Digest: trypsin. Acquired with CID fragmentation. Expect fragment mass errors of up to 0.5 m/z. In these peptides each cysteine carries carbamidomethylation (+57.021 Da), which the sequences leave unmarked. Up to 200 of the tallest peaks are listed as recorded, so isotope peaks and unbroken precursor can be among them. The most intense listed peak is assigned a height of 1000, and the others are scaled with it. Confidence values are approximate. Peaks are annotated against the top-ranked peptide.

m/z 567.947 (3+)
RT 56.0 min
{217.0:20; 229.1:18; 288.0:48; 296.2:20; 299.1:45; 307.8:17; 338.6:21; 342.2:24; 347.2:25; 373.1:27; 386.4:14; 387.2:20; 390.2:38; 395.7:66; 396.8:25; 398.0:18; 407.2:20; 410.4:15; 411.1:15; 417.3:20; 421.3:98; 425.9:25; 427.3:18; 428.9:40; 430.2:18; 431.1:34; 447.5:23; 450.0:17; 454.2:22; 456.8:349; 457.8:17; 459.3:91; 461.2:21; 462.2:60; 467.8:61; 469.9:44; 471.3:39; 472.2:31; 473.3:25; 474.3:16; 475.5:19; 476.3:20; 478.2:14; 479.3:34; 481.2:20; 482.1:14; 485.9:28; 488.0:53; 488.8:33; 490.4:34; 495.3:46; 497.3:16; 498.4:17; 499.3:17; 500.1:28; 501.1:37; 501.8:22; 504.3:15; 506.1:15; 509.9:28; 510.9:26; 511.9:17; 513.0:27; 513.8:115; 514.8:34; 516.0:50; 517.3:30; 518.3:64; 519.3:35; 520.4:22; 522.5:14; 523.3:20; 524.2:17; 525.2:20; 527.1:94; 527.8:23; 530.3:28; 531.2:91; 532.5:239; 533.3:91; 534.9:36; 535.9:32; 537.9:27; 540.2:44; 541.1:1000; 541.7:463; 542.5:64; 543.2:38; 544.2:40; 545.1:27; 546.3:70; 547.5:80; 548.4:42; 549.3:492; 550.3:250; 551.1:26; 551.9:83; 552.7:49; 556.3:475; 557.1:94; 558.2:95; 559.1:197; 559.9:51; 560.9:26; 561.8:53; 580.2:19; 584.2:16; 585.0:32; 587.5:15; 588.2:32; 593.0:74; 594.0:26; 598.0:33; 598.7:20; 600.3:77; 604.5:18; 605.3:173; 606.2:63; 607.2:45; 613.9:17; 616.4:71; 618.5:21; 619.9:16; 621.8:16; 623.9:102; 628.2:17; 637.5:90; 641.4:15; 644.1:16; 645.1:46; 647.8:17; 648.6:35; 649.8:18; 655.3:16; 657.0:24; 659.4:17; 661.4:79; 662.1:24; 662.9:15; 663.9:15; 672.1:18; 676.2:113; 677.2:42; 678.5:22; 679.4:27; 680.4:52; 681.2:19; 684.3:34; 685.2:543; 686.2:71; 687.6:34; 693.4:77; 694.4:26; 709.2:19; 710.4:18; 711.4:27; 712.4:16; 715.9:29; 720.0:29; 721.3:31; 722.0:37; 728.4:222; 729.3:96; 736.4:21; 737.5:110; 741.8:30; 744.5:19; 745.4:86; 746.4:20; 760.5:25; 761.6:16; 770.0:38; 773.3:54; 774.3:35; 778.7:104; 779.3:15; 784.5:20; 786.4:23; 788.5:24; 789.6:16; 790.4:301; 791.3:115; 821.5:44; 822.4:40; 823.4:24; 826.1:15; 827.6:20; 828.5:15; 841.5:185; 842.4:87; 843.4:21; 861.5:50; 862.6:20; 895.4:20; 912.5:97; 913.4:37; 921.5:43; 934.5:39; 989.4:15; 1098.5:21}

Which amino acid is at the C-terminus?
It is lysine (K).

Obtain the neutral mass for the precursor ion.
1700.819 Da = 3 × (m/z − 1.00728).

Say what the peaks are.
y3 = 390.2, y4 = 518.3, y5 = 605.3, y7 = 790.4, y8 = 861.5, y10^2 = 551.9, y13^2 = 737.5, b3 = 342.2, b4 = 471.3, b5 = 600.3, b6 = 728.4, b7 = 841.5, b7^2 = 421.3, b8 = 912.5, b8^2 = 456.8, b9^2 = 513.8, b10^2 = 549.3, b14^2 = 778.7, y5 M+1 = 606.2, b6 M+1 = 729.3, y7 M+1 = 791.3, b7 M+1 = 842.4, y8 M+1 = 862.6, b8 M+1 = 913.4

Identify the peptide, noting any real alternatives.
LDLEEQLANASQENK
Conf.: 0.99
Competing matches: n/a

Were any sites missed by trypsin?
No missed cleavages.

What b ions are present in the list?
b3, b4, b5, b6, b7, b8, b9, b10 and b14.